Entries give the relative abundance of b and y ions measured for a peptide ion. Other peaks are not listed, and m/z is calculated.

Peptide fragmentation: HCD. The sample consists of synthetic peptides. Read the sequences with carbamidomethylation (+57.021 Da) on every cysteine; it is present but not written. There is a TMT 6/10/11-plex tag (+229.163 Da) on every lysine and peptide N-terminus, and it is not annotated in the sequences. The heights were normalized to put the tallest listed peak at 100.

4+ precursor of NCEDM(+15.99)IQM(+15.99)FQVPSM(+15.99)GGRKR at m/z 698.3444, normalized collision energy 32
175.119 12 y1
344.213 6 b1
378.552 6 y8^3
411.575 2 y9^3
454.261 4 y10^3
503.284 7 y11^3
504.244 11 b2
552.295 9 y12^3
567.324 77 y8^2
594.982 17 y13^3
616.858 42 y9^2
632.676 9 y14^3
680.888 59 y10^2
748.313 71 b4
754.422 76 y11^2
827.940 75 y12^2
891.969 30 y13^2
895.349 100 b5
948.511 7 y14^2
1008.433 43 b6
1136.491 17 b7

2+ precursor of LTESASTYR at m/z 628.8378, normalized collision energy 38
175.119 100 y1
338.182 13 y2
343.254 48 b1
439.230 5 y3
444.302 12 b2
526.262 5 y4
573.345 22 b3
597.299 6 y5
660.377 19 b4
684.331 23 y6
731.414 20 b5
813.374 8 y7
818.446 18 b6
914.421 27 y8
919.493 13 b7

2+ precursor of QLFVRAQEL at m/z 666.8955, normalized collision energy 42
132.102 18 y1
358.229 100 b1
437.279 21 b5^2
460.240 1 y4
471.313 83 b2
472.798 3 b6^2
536.827 8 b7^2
601.348 8 b8^2
616.341 9 y5
618.381 92 b3
715.410 10 y6
717.450 31 b4
862.478 21 y7
944.588 3 b6
975.562 17 y8

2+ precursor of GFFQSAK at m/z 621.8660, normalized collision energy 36
287.192 63 b1
376.276 80 y1
434.260 89 b2
447.313 48 y2
534.345 100 y3
581.328 69 b3
662.403 62 y4
709.387 77 b4
796.419 59 b5
809.472 73 y5
867.456 41 b6
956.540 33 y6